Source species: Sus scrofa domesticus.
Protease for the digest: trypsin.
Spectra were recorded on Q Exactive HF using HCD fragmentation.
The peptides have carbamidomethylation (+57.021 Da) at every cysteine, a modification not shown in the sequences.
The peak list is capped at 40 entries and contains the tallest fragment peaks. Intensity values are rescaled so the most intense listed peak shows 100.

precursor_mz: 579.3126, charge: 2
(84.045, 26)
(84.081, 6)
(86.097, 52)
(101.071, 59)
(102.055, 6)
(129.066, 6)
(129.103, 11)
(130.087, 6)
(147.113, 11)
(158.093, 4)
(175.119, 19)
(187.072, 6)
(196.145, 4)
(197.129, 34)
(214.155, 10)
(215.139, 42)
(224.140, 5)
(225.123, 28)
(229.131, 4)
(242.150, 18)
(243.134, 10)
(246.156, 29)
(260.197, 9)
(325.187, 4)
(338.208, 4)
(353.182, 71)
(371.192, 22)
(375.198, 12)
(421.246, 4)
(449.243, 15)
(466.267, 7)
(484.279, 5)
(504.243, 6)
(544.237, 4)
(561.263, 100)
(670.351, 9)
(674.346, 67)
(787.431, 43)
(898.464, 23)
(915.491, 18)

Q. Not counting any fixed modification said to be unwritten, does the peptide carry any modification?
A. No modifications to list.

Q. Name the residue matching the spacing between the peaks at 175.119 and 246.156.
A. The residue matching the gap of 71.037 is alanine (A), residue mass 71.037.

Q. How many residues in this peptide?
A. 10 residues.

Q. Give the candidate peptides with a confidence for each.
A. ELQLLGEEAR, 99%

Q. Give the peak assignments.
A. [(561.263, "y5"), (353.182, "b3-18"), (674.346, "y6"), (101.071, "imm. Q"), (86.097, "imm. L/I"), (787.431, "y7"), (215.139, "a2"), (246.156, "y2"), (225.123, "b2-18"), (84.045, "imm. E-18"), (898.464, "y8-17"), (371.192, "b3"), (175.119, "y1"), (242.150, "LQ internal"), (915.491, "y8"), (449.243, "y8-18^2+"), (375.198, "y3"), (243.134, "b2"), (214.155, "LQ-28 internal"), (466.267, "b4-18"), (187.072, "GE internal"), (102.055, "a1"), (504.243, "y4"), (484.279, "b4"), (229.131, "y2-17"), (158.093, "y1-17"), (544.237, "y5-17")]